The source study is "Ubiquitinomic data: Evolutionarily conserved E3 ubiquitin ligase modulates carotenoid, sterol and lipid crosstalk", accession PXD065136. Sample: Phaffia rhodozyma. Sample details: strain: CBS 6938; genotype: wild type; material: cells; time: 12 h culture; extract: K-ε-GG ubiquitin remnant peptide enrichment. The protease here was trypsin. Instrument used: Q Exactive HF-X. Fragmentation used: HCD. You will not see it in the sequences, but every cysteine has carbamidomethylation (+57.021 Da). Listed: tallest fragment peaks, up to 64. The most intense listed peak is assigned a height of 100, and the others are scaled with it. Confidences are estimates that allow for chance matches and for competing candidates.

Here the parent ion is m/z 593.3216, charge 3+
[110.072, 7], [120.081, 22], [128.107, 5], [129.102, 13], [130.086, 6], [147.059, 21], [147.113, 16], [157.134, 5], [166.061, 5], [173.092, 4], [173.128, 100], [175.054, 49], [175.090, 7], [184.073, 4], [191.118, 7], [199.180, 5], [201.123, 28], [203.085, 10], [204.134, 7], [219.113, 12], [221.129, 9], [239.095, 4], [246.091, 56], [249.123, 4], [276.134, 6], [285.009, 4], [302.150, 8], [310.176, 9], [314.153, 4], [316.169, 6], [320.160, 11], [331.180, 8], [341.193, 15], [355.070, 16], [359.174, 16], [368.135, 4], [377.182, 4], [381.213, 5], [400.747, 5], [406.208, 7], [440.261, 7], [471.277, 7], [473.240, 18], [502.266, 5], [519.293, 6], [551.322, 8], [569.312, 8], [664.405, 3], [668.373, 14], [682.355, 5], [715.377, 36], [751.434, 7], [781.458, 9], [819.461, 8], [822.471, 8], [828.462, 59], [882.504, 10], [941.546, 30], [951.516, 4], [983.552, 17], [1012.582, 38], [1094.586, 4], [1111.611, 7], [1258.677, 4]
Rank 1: TVFATFQTTLVEVHGK
Probability: 0.99
Chemical formula: C82H128N20O24
Precursor error: +1.1 ppm
Explained intensity: 39%
Protein: Uncharacterized conserved protein (A0A0F7SSL6)
Protein positions: 139-154
Species: Phaffia rhodozyma
Observed mass: 1776.943 Da
Order not shown by the fragments: T1-V2, F3-T5, V11-E12
Ions assigned:
- 110.072: immonium H
- 120.081: immonium F
- 129.102: y1-H2O
- 130.086: y1-NH3
- 147.113: y1
- 173.128: a2
- 201.123: b2
- 204.134: y2
- 302.150: int FAT-H2O
- 320.160: int FAT
- 341.193: y3
- 359.174: int TFQ-H2O
- 377.182: int TFQ
- 440.261: y4
- 502.266: b5-H2O
- 668.373: y6
- 781.458: y7
- 882.504: y8
- 983.552: y9
- 1094.586: y10-NH3
- 1111.611: y10
- 1258.677: y11